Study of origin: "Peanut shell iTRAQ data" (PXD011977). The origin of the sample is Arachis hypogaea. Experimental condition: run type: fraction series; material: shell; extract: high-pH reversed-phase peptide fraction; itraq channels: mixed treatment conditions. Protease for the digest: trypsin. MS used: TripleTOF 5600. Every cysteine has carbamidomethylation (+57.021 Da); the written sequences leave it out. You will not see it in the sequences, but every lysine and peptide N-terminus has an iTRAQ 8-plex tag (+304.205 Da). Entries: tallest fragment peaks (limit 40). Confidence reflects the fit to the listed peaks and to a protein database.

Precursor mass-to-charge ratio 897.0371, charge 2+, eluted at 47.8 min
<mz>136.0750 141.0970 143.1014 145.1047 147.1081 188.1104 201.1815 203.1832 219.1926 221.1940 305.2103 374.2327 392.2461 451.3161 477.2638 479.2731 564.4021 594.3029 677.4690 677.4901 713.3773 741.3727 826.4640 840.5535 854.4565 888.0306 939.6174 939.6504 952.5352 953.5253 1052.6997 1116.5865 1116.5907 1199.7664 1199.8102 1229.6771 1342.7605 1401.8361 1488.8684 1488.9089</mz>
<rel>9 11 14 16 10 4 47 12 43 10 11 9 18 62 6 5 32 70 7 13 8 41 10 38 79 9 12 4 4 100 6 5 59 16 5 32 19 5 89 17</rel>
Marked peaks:
m/z 451.3161: y(1) +K
m/z 564.4021: y(2) +L
m/z 677.4901: y(3) +I
m/z 840.5535: y(4) +Y
m/z 939.6174: y(5) +V
m/z 1052.6997: y(6) +L
m/z 1199.7664: y(7) +F
m/z 1401.8361: y(9) +SD
m/z 392.2461: b(1) +S
m/z 479.2731: b(2) +S
m/z 594.3029: b(3) +D
m/z 741.3727: b(4) +F
m/z 854.4565: b(5) +L
m/z 953.5253: b(6) +V
m/z 1116.5865: b(7) +Y
m/z 1229.6771: b(8) +I
m/z 1342.7605: b(9) +L
m/z 713.3773: a(4)
m/z 826.4640: a(5)
m/z 888.0306: precursor-H2O²⁺
m/z 136.0750: imm Y
m/z 305.2103: cleaved tag
Peptide candidates:
1) SSDFLVYILK, firm
Mods: only the fixed ones
Formula: C71[13C]14H137N17[15N]2O22
Calculated mass: 1792.0596 Da
Matched intensity: 62%
Bond coverage: 9 of 9
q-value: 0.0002
Observed mass: 1792.060 Da
Order taken from the database: none